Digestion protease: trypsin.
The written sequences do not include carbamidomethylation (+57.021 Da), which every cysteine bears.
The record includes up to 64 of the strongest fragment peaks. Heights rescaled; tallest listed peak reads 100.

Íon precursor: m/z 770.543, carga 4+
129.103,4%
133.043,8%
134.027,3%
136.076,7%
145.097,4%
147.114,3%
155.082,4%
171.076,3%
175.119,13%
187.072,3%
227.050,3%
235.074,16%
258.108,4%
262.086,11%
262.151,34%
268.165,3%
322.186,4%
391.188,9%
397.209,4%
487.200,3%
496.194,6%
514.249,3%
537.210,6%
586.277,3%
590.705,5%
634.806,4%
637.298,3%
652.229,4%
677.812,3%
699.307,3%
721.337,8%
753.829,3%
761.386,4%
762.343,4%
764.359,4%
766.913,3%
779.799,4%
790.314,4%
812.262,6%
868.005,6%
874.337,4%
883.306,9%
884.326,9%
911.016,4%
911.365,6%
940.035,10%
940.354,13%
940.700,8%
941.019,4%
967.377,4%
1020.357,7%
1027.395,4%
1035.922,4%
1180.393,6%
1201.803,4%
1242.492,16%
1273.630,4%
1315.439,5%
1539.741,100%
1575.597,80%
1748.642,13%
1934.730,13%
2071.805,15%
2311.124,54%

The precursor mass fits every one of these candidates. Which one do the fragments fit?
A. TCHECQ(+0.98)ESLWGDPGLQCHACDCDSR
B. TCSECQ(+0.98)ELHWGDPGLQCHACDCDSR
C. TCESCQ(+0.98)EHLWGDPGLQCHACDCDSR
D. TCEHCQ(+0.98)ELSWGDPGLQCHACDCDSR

B.

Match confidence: 0.85
What each peak is: 175.12 (y1), 262.15 (y2), 537.21 (y4), 652.23 (y5), 812.26 (y6), 883.31 (y7), 1020.36 (y8), 1180.39 (y9), 590.71 (y9²⁺), 1575.60 (y13), 874.34 (y15²⁺), 967.38 (y16²⁺), 1035.92 (y17²⁺), 868.01 (y21³⁺), 911.02 (y22³⁺), 940.04 (y23³⁺), 262.09 (b2), 779.80 (y13-NH3²⁺), 1027.40 (y17-NH3²⁺), 268.17 (internal-PGL), 496.19 (internal-HWGD), 133.04 (imm C(cam))